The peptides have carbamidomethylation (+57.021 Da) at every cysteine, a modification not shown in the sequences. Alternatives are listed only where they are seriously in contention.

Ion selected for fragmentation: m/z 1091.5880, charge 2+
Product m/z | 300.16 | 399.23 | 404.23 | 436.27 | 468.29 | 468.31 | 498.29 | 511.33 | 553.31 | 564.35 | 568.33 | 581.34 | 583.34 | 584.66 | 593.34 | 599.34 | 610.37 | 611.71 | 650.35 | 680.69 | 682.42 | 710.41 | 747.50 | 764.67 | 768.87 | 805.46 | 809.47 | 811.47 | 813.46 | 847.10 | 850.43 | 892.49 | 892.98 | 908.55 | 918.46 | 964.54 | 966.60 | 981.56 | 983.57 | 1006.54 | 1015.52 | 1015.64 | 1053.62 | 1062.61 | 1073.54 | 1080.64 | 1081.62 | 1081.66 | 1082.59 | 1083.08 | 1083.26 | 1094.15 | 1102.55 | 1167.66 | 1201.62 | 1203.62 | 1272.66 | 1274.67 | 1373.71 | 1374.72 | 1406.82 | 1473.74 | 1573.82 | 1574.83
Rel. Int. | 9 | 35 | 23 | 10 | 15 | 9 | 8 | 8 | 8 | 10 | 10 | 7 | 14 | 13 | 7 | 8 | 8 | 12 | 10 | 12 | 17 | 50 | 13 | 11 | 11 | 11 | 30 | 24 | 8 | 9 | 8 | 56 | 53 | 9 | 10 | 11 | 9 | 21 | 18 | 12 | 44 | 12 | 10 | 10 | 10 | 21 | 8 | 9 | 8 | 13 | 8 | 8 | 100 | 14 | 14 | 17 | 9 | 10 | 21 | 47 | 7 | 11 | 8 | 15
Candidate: LGEVPITVTAVSPAASDAVTQR - 99%
Modifications: none; Precursor error: -1.2 ppm; Intensity explained: 53%; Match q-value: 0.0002; Neutral mass: 2181.161 Da
Peak assignments: 300.16 -> b3 | 399.23 -> b4 | 404.23 -> y3 | 583.34 -> int(PITVTA) | 682.42 -> a7 | 710.41 -> b7 | 809.47 -> b8 | 892.49 -> y18++ | 918.46 -> y9 | 981.56 -> b10 | 1006.54 -> y20++ | 1015.52 -> y10 | 1062.61 -> b11-H2O | 1080.64 -> b11 | 1082.59 -> p-H2O++ | 1083.08 -> p-NH3++ | 1102.55 -> y11 | 1167.66 -> b12 | 1201.62 -> y12 | 1272.66 -> y13 | 1373.71 -> y14 | 1406.82 -> b15 | 1573.82 -> y16 | 1574.83 -> y16 isotope

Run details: Organism of origin: Ovis aries. Proteomic profiling of biodegradable small-diameter tissue-engineered vascular grafts explanted from the sheep carotid artery after long-term implantation, to find molecular signatures of graft remodelling or failure. Grafts are compared with intact contralateral carotid arteries from the same animals. Digestion was done with trypsin. The data come from timsTOF Pro.